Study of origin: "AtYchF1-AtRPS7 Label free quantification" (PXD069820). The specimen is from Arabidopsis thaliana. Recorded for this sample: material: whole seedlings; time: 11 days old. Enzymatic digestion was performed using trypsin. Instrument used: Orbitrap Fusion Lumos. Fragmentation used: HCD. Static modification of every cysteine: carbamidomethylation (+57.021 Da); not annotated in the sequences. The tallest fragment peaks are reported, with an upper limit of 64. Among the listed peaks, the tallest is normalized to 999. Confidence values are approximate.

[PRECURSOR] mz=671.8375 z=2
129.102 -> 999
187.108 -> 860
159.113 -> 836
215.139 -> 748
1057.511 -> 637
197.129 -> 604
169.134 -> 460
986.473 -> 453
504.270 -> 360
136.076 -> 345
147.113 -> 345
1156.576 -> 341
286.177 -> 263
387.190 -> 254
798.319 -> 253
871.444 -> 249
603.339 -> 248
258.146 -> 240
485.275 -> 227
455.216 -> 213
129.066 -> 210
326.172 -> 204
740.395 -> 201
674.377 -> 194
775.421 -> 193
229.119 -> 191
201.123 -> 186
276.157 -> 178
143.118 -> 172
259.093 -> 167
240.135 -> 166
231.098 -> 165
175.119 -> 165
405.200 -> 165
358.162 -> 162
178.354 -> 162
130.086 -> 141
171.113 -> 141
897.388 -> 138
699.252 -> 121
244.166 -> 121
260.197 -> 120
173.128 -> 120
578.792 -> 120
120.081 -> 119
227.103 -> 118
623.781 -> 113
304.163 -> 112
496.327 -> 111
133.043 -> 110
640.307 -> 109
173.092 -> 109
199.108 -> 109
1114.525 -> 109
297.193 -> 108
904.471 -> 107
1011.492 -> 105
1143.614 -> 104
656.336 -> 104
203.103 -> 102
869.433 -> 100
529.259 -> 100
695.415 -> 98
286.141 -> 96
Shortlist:
- SVVADMDEHVLK: 99%
Modifications: none | Molecular formula: C57H95N15O20S | Monoisotopic mass: 1341.6599 Da | Bond coverage: 8 of 11 | Protein: MLP-like protein 329 (MLP329, Q9ZVF2) | Taxon: Arabidopsis thaliana | Order taken from the database: S1-V2, D7-E8, H9-V10
Fragment assignments: [(129.102, "y(1)-H2O"), (187.108, "b(2)"), (159.113, "a(2)"), (1057.511, "y(9)"), (986.473, "y(8)"), (147.113, "y(1)"), (1156.576, "y(10)"), (286.177, "b(3)"), (871.444, "y(7)"), (740.395, "y(6)"), (130.086, "y(1)-NH3"), (260.197, "y(2)"), (578.792, "y(10)++"), (496.327, "y(4)"), (529.259, "y(9)++"), (286.141, "int VAD")]